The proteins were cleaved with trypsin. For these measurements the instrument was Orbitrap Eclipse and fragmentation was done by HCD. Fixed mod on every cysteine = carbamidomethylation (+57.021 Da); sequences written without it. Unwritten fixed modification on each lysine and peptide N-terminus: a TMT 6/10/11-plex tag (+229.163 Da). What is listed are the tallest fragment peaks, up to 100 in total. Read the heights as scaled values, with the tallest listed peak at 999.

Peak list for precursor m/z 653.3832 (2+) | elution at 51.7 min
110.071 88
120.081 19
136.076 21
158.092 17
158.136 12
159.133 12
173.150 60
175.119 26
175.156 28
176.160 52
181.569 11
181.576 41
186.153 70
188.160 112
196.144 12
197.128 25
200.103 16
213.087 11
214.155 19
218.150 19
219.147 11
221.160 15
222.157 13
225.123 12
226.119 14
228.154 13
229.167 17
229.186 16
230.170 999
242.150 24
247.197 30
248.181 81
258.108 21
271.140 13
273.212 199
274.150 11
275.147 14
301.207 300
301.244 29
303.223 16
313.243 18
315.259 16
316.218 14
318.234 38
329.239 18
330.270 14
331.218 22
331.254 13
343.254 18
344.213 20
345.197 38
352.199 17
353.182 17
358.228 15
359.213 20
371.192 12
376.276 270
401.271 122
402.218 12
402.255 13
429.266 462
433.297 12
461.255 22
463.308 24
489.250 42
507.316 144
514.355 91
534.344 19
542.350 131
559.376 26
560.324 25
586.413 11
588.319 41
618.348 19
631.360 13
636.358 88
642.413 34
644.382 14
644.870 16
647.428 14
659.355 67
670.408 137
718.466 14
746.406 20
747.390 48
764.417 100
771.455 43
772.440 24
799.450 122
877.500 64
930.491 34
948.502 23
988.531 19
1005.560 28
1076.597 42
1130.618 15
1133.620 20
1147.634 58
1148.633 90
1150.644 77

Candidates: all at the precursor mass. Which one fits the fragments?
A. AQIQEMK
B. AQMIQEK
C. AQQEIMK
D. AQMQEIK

Chosen: A (AQIQEMK). Ion types: b and y; matched: 12 for A, 6 for B, 8 for C and 6 for D.

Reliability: 0.90
Other candidates: AQLQEMK [0.05]
Assigned peaks under the best match: 230.17 = tag ion; 429.27 = b2; 301.21 = b1; 376.28 = y1; 273.21 = a1; 507.32 = y2; 670.41 = b4; 542.35 = b3; 401.27 = a2; 799.45 = b5; 764.42 = y4; 514.36 = a3; 636.36 = y3; 877.50 = y5; 747.39 = y4-NH3; 771.46 = a5; 930.49 = b6; 642.41 = a4; 1005.56 = y6; 242.15 = internal-QI; 258.11 = internal-QE; 746.41 = y4-H2O; 618.35 = y3-H2O; 214.16 = internal-QI-CO; 988.53 = y6-NH3; 353.18 = internal-IQE-H2O; 644.87 = parent-NH3++; 644.38 = parent-H2O++; 371.19 = internal-IQE